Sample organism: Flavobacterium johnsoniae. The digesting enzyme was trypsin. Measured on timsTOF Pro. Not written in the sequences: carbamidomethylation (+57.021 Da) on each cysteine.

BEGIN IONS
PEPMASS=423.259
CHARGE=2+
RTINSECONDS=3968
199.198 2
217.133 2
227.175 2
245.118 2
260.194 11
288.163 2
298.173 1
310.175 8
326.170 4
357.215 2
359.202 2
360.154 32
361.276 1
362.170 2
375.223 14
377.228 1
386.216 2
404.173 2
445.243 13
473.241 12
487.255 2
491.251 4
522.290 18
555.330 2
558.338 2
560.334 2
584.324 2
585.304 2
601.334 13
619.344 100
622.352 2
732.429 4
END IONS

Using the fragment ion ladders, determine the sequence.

For precursor m/z 423.259 and charge 2+: neutral mass 844.503 Da.

Start at 19.018 (water plus a proton) and follow the y series from the C-terminus:
y2 260.194: +241.176 = a gap that could be K + L/I
y3 375.223: +115.029 = D
y4 522.290: +147.067 = F
y5 619.344: +97.054 = P
y6 732.429: +113.085 = L/I
From: last y ion; to: whole peptide (MH+); difference: 113.08 = L/I

What the steps support is LLPFD[241.176]; they leave the rest open. L is written for L/I.

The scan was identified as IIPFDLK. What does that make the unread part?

- LK: calculated 241.179, observed 241.176
Whole peptide: calculated 844.506 Da, measured 844.503.

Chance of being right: 99%
Fragment matches: 227.175: b2, 260.194: y2, 310.175: y5^2, 357.215: y3-H2O, 360.154: int(PFD), 375.223: y3, 473.241: int(IPFD), 522.290: y4, 601.334: y5-H2O, 619.344: y5, 732.429: y6